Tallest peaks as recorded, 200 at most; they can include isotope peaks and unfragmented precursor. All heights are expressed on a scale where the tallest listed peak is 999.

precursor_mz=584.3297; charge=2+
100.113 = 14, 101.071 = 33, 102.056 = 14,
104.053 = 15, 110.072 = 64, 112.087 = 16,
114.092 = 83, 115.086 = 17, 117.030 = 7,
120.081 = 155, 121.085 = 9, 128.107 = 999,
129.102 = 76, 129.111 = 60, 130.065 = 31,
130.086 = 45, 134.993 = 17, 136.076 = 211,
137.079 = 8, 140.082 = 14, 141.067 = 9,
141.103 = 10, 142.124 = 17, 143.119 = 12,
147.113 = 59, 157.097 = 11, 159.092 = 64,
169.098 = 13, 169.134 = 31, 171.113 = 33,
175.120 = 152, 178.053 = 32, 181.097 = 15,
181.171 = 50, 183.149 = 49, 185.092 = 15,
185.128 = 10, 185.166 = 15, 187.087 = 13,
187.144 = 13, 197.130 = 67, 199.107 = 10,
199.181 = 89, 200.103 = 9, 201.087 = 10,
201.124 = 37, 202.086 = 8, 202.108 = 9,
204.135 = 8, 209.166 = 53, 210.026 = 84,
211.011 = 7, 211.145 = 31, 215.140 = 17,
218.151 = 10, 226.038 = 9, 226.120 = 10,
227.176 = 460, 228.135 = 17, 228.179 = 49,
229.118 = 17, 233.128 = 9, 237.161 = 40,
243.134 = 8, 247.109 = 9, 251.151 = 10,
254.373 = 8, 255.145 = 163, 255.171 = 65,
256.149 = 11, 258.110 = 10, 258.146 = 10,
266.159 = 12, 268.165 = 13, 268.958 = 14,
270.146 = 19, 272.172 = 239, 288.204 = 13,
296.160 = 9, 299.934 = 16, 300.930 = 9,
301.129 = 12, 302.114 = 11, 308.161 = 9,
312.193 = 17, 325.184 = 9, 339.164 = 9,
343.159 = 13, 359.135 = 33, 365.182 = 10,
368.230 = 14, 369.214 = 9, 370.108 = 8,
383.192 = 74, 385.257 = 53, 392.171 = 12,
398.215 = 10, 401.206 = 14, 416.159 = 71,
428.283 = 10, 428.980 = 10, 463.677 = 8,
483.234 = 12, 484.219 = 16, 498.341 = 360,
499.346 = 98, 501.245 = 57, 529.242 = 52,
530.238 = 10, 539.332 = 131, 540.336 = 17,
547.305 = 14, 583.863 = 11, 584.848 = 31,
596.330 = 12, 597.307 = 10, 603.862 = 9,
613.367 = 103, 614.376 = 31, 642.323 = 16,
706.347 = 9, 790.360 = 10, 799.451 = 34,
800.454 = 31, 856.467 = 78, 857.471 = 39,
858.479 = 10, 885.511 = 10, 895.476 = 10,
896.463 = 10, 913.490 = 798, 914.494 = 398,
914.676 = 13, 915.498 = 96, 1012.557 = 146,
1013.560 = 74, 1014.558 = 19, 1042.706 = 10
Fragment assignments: [(175.120, "y1"), (272.172, "y2"), (385.257, "y3"), (498.341, "y4"), (613.367, "y5"), (799.451, "y6"), (856.467, "y7"), (913.490, "y8"), (1012.557, "y9"), (255.171, "b2"), (312.193, "b3"), (369.214, "b4"), (255.145, "y2-NH3"), (368.230, "y3-NH3"), (895.476, "y8-H2O"), (896.463, "y8-NH3"), (237.161, "b2-H2O"), (128.107, "a1"), (227.176, "a2"), (129.102, "internal VG-CO"), (157.097, "internal VG"), (183.149, "internal LP-CO"), (201.124, "internal DL-CO"), (211.145, "internal LP"), (229.118, "internal DL"), (301.129, "internal GGW"), (302.114, "internal WD"), (359.135, "internal GWD"), (416.159, "internal GGWD"), (112.087, "imm. R-NH3"), (159.092, "imm. W"), (129.111, "a1 isotope"), (228.179, "a2 isotope"), (256.149, "y2-NH3 isotope"), (499.346, "y4 isotope"), (614.376, "y5 isotope"), (800.454, "y6 isotope"), (857.471, "y7 isotope"), (858.479, "y7 2nd isotope"), (914.494, "y8 isotope"), (915.498, "y8 2nd isotope"), (1013.560, "y9 isotope"), (1014.558, "y9 2nd isotope")]
Likeliest peptide: [+42.0106]-IVGGWDLLPR
Conf.: 0.99
Modifications: acetylation on the N-terminus; Monoisotopic mass: 1166.6448 Da; Error: +0.0 ppm; Share of listed intensity explained: 69%; Bond coverage: 9 of 9; Taxon: Homo sapiens; Measured neutral mass: 1166.645 Da; Order not shown by the fragments: none

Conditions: In terms of species, the sample is from Homo sapiens. Sample conditions: material: ejaculated spermatozoa. Enzyme used for proteolysis: trypsin. The peptide ions were fragmented by HCD.